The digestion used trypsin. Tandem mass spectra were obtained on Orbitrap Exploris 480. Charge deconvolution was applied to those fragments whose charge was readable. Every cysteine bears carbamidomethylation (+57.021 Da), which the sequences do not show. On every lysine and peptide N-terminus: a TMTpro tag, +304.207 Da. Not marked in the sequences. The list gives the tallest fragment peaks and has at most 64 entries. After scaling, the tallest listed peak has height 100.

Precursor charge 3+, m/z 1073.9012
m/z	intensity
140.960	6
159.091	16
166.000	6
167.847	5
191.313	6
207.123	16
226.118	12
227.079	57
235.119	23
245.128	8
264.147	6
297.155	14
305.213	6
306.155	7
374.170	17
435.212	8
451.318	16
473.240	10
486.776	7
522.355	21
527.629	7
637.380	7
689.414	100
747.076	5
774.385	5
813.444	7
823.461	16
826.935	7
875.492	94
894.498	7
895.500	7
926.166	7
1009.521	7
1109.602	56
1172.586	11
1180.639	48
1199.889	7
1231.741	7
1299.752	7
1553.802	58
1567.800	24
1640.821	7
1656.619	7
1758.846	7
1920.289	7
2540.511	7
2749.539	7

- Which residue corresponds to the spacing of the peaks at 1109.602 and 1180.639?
  A difference of 71.037 is observed; it matches alanine (A), residue mass 71.037.

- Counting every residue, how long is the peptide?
  Number of residues: 23.

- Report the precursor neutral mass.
  Subtract 1.00728 from the m/z and multiply the result by 3: 3218.682 Da.

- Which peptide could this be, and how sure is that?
  EALAWPHAPFEVPQAVYDAWDAK (99%)

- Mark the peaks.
  159.091 imm W, 207.123 internal PH-CO, 226.118 internal PQ, 235.119 internal PH, 245.128 internal PF, 297.155 internal PQA, 305.213 whole tag, 306.155 internal PHA, 374.170 internal PFE, 451.318 y1, 473.240 internal PFEV, 522.355 y2, 637.380 y3, 689.414 b4, 823.461 y4, 826.935 b12++, 875.492 b5, 894.498 y5, 895.500 y5 M+1, 1009.521 y6, 1109.602 b7, 1172.586 y7, 1180.639 b8, 1553.802 b11, 1567.800 y11

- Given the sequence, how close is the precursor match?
  The error is +4.1 ppm relative to the theoretical m/z of 1073.8968.

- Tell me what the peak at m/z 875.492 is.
  m/z 875.492 is identified as b5, representing the first 5 residues (EALAW), charge 1+.

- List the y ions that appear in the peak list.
  y1, y2, y3, y4, y5, y6, y7 and y11.